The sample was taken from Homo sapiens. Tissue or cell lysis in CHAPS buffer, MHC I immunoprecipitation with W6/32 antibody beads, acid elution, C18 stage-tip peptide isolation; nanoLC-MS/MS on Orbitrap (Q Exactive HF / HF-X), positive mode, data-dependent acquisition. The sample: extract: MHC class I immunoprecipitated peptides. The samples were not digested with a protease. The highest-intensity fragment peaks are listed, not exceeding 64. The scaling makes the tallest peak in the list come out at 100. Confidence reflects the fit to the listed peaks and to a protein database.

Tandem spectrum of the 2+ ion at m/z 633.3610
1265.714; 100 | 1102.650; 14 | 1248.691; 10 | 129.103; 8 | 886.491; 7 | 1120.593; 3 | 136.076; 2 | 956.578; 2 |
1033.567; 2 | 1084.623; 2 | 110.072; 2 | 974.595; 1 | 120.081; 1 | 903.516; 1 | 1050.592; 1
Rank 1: KSFPARLRQY (very likely, 90%)
Formula: C58H92N18O14
Calculated mass: 1264.7040 Da
Mass error: +2.7 ppm
Source protein: Cytoplasmic dynein 1 heavy chain 1 (DYNC1H1, Q14204)
Order not fixed by the main ion series: K1-S2, P4-R8
Labelled peaks: imm. F 120.081, imm. Y 136.076, y7-NH3 886.491, y7 903.516, b8 956.578, y8-NH3 1033.567, y8 1050.592, b9 1084.623, y9-NH3 1120.593, p 1265.714